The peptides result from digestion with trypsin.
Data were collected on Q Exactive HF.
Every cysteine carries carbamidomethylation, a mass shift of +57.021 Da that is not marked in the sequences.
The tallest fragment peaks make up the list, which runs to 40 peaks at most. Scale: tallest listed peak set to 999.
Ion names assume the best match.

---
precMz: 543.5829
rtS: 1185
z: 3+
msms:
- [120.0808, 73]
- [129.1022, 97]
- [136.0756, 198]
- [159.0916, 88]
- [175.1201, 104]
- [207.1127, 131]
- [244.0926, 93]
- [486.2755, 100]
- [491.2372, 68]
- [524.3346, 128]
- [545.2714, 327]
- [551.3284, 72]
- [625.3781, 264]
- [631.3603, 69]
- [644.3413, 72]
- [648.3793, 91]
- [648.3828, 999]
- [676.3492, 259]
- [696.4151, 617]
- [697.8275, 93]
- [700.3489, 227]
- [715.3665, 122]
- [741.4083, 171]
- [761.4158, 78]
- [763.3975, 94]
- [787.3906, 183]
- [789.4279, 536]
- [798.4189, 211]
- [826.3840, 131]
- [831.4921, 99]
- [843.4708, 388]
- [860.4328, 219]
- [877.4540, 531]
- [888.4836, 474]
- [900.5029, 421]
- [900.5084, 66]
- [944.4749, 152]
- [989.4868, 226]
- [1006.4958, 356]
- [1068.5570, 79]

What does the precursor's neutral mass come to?
With 1.00728 as the proton mass, (m/z − 1.00728) × 3 = 1627.727 Da.

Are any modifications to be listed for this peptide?
No, none.

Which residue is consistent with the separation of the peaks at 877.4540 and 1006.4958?
The residue mass of glutamate (E) is 129.0426, which matches the gap of 129.0418.

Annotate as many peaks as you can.
175.1201 y1 +R, 551.3284 y4 +TFK, 648.3828 y5 +P, 763.3975 y6 +D, 877.4540 y7 +N, 1006.4958 y8 +E, 697.8275 y11²⁺ +SDW, 631.3603 y5-NH3, 860.4328 y7-NH3, 989.4868 y8-NH3, 207.1127 a2, 120.0808 Imm-F, 136.0756 Imm-Y, 159.0916 Imm-W

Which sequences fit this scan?
YASDWENDPTFKR
Confidence: confident

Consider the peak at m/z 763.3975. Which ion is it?
m/z 763.3975, ion y6, the last 6 residues (DPTFKR), charge 1+.

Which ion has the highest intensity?
That's y5 at m/z 648.3828, in other words the last 5 residues (PTFKR), charge 1+.

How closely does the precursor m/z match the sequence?
Calculation gives m/z 543.5828, hence an error of +0.1 ppm.

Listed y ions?
y1, y4, y5, y6, y7, y8 and y11.